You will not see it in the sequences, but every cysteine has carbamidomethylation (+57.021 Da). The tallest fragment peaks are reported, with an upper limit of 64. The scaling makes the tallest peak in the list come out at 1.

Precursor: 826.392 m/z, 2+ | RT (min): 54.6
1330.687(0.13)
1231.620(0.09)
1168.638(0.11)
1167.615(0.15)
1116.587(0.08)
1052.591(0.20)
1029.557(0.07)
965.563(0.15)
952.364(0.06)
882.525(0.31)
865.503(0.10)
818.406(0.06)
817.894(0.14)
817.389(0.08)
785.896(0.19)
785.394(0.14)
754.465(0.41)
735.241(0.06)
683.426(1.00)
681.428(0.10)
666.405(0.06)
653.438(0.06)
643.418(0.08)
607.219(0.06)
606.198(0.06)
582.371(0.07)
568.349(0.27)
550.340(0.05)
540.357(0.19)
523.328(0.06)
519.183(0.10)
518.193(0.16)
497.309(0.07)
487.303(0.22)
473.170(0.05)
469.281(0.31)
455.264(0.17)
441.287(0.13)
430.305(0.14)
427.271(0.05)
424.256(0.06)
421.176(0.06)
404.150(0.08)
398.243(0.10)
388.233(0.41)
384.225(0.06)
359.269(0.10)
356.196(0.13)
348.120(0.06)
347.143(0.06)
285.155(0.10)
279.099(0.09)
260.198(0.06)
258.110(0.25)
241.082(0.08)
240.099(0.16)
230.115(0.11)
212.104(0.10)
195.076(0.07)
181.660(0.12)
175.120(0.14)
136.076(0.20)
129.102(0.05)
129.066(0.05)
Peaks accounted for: y7 (683.426) | y8 (754.465) | y4 (388.233) | y9 (882.525) | b2 (258.110) | y5 (487.303) | y11-CH4SO (1052.591) | imm Y (136.076) | b2-H2O (240.099) | b4-H2O (518.193) | y12-CH4SO (1167.615) | y10-CH4SO (965.563) | prec-NH3++ (817.894) | y1 (175.120) | y13-CH4SO (1330.687) | a2 (230.115) | b4-NH3 (519.183) | y9-NH3 (865.503) | int(YD) (279.099) | y12 (1231.620) | prec-H2O++ (817.389) | b3-NH3 (404.150) | y11 (1116.587) | b2-NH3 (241.082) | y10 (1029.557) | b3 (421.176) | int(M[+15.9949]QA) (347.143) | y7-NH3 (666.405)
Proposed sequence: QEYDSM[+15.9949]QAPVVGGVR - secure
Modifications: oxidation on M6; Formula: C69H110N20O25S; Cleavages seen: 10 of 14; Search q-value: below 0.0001; Residues whose order the peaks leave open: Q1-E2, P9-V10, G12-V14

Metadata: The sample was obtained from Mycobacterium tuberculosis H37Rv. Digest: trypsin. The peptides were measured on Orbitrap Eclipse.